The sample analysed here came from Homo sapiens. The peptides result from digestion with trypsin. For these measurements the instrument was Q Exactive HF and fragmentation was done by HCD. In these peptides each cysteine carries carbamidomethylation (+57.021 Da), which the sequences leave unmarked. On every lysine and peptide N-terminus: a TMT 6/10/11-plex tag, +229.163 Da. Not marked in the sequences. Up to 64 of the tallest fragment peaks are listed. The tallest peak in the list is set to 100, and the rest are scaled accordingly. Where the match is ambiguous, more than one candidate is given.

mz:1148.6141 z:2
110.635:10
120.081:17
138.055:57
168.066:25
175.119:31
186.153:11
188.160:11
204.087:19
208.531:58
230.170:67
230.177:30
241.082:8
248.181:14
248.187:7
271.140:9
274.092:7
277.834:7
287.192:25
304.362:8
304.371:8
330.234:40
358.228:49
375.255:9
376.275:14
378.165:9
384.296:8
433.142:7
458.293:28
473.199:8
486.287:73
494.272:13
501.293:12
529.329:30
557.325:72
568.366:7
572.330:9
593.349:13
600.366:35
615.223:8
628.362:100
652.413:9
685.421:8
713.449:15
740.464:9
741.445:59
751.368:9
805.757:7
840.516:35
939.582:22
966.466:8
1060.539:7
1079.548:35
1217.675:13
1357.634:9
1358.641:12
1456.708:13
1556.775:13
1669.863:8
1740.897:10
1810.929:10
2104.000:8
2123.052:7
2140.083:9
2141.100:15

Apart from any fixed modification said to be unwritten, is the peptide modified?
None to report.

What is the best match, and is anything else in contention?
1. GAQAAIVVYDITNQETFAR	0.99

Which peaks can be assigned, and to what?
imm(F) = 120.081, y1+ = 175.119, whole tag = 230.170, int(AQA) = 271.140, b1+ = 287.192, a2+ = 330.234, b2+ = 358.228, int(VYD) = 378.165, a3+ = 458.293, int(TNQE) = 473.199, b3+ = 486.287, y4+ = 494.272, a4+ = 529.329, b4+ = 557.325, a5+ = 600.366, b5+ = 628.362, a6+ = 713.449, b6+ = 741.445, y6+ = 751.368, b7+ = 840.516, b8+ = 939.582, y8+ = 966.466, y9+ = 1079.548, b10+ = 1217.675, y11+ = 1357.634, y11+ M+1 = 1358.641, y12+ = 1456.708, y16+ = 1810.929